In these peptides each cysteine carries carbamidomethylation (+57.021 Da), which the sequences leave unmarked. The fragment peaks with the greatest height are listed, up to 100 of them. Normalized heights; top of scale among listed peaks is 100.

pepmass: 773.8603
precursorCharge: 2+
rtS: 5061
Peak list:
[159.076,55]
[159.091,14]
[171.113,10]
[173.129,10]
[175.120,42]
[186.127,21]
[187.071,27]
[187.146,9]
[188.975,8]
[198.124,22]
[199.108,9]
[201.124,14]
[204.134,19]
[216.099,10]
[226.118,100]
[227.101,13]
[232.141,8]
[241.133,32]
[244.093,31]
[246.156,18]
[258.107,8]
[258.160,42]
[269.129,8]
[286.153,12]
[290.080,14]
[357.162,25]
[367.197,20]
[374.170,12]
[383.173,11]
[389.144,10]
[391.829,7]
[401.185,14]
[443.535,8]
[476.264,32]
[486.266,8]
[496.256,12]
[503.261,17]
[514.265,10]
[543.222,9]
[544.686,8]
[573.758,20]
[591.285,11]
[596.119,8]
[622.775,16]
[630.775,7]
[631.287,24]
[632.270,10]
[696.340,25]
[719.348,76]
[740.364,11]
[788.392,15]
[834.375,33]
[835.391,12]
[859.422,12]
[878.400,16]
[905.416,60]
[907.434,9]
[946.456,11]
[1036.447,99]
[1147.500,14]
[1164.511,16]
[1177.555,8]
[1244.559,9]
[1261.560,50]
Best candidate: WVPQMADGADVMAR, probability 99%
Chemical formula: C66H103N19O20S2 | Precursor error: -0.5 ppm | Backbone bonds with an ion: 10 of 13 | Protein: hydroxymethylglutaryl-CoA lyase (Rmet_0607, Q1LQT3) | Taxon: Cupriavidus metallidurans | Neutral mass: 1545.706 Da
Peak annotations: 175.120 y1; 246.156 y2; 476.264 y4; 591.285 y5; 719.348 y7; 834.375 y8; 905.416 y9; 1036.447 y10; 1164.511 y11; 1261.560 y12; 631.287 y12++; 286.153 b2; 1147.500 y11-NH3; 573.758 y11-H2O++; 1244.559 y12-NH3; 622.775 y12-NH3++; 258.160 a2; 198.124 int. PQ-CO; 226.118 int. PQ; 543.222 int. PQMAD; 159.091 imm W
Likely also present: DAGLDYYNHNLDTSPEFYGK, charge 3, m/z 773.68; its peaks: 187.071 b2; 204.134 y2; 244.093 b3; 367.197 y3; 514.265 y4; 740.364 y6

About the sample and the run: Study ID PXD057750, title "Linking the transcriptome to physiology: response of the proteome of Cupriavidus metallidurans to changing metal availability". Origin (species): Cupriavidus metallidurans CH34. Cupriavidus metallidurans CH34 and its plasmid-free derivative AE104 were challenged with a toxic metal mix or starved of metals with EDTA and compared with untreated controls. Label-free bottom-up proteomics measured the proteome changes after 3 hours (1.5 cell duplications), in soluble and membrane fractions. Recorded for this sample: medium: Tris-buffered mineral salt medium with sodium gluconate. Digestion enzyme: trypsin. Instrument: Orbitrap Exploris 480 (fragmentation by HCD).